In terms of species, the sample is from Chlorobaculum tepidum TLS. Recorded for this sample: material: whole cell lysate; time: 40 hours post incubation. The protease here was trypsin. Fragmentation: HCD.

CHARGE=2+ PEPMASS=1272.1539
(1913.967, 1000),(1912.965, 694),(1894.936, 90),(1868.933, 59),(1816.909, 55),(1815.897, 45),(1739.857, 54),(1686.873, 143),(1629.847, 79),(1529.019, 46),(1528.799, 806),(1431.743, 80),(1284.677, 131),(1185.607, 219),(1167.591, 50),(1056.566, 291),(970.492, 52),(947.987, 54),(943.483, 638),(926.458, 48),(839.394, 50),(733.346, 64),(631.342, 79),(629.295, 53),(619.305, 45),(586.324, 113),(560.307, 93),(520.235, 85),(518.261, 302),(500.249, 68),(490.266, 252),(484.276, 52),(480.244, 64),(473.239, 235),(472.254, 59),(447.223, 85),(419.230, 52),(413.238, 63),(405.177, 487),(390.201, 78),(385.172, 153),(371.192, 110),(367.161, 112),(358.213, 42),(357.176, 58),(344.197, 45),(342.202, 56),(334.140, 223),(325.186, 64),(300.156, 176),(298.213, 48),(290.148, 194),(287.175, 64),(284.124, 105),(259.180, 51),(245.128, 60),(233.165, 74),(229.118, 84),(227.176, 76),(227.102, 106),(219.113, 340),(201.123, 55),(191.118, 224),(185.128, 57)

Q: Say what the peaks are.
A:
- 191.12: a2+
- 201.12: int. VT
- 219.11: b2+
- 227.10: int. PE
- 227.18: int. IL
- 229.12: int. DI
- 245.13: int. PF
- 284.12: int. PEG
- 290.15: b3+
- 300.16: int. ADI
- 325.19: int. PLN
- 334.14: int. FAD
- 342.20: int. DIL
- 344.20: int. PFV
- 385.17: int. PEGT
- 405.18: b4+
- 413.24: int. ADIL
- 447.22: int. FADI
- 473.24: int. PFVE
- 490.27: a5+
- 500.25: b5-H2O+
- 518.26: b5+
- 520.24: y4+
- 586.32: int. PFVEL
- 619.31: y5+
- 629.30: int. PEGTPF
- 631.34: b6+
- 733.35: y6+
- 926.46: y8-NH3+
- 943.48: y8+
- 947.99: y17-H2O++
- 1056.57: y9+
- 1167.59: y10-H2O+
- 1185.61: y10+
- 1284.68: y11+
- 1431.74: y12+
- 1528.80: y13+
- 1629.85: y14+
- 1686.87: y15+
- 1815.90: y16+
- 1816.91: y16+ iso1
- 1894.94: y17-H2O+
- 1912.97: y17+
- 1913.97: y17+ iso1

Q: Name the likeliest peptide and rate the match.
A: AFADILPEGTPFVELPLNVTEDR
Est. probability: 99%

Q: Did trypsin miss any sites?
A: No, none.

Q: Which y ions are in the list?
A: y4, y5, y6, y8, y9, y10, y11, y12, y13, y14, y15, y16 and y17.